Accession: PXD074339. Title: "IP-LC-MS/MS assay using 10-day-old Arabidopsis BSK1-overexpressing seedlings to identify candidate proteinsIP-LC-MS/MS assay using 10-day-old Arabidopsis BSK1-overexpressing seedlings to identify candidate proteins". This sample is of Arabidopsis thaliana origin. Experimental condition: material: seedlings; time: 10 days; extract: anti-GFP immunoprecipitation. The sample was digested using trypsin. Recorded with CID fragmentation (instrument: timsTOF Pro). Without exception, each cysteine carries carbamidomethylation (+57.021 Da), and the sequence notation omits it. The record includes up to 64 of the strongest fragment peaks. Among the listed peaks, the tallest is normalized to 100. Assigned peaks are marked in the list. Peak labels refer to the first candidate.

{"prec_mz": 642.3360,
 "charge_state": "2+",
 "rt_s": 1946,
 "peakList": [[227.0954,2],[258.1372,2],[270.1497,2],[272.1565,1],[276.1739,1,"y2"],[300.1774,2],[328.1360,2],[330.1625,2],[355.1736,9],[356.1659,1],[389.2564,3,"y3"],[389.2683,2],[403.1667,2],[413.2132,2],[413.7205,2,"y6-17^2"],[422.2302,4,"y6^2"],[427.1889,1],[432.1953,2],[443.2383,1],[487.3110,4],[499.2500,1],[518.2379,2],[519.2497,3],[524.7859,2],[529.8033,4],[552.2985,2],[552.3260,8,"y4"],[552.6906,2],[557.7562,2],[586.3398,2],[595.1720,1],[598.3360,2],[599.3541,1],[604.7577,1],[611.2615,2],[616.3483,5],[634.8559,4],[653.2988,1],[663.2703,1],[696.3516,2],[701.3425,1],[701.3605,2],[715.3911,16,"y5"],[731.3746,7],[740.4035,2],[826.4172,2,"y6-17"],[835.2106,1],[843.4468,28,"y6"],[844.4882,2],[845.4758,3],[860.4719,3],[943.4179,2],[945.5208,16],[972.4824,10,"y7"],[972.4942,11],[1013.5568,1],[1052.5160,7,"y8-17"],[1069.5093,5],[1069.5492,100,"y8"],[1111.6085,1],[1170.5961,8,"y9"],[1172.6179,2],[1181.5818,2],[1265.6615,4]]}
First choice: LTPEQYYITR
Confidence: confident, 99%
Modifications: none; Calculated mass: 1282.6558 Da; Bonds covered: 8 of 9; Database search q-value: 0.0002; Order not shown by the fragments: T9-R10